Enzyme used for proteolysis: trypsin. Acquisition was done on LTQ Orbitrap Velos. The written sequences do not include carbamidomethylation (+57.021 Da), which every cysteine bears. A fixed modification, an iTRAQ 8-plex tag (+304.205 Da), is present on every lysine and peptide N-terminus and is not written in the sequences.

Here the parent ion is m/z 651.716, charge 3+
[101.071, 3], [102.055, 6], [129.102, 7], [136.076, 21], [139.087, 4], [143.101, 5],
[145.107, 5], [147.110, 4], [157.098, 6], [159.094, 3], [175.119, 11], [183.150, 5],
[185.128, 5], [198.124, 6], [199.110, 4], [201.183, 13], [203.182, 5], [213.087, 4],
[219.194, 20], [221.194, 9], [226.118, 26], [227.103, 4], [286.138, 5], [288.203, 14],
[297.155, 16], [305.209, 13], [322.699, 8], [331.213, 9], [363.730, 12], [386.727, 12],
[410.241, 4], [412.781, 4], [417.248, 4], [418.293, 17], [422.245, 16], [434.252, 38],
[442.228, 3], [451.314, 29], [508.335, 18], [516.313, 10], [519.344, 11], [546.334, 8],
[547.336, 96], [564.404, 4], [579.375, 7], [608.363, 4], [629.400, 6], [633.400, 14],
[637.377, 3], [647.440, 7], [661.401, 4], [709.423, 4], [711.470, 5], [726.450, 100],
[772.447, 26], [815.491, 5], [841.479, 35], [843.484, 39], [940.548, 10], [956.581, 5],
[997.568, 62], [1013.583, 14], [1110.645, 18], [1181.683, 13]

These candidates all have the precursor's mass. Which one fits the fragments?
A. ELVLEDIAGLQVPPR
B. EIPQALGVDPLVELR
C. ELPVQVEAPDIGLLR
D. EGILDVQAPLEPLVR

Answer: B
The matched b and y ions number 4 for A, 18 for B, 4 for C and 4 for D.

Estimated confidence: 0.99
Marked peaks: imm. Q (101.071) | imm. E (102.055) | int. GV-CO (129.102) | int. GV (157.098) | y1 (175.119) | int. AL (185.128) | int. PQ-CO (198.124) | int. DP (213.087) | int. PQ (226.118) | y2 (288.203) | int. PQA (297.155) | y6^2+ (363.730) | int. IPQA (410.241) | y3 (417.248) | b1 (434.252) | y4 (516.313) | a2 (519.344) | b2 (547.336) | y5 (629.400) | y6-NH3 (709.423) | y6 (726.450) | b4 (772.447) | a5 (815.491) | y7 (841.479) | b5 (843.484) | y8 (940.548) | b6 (956.581) | y9 (997.568) | b7 (1013.583) | y10 (1110.645) | y11 (1181.683)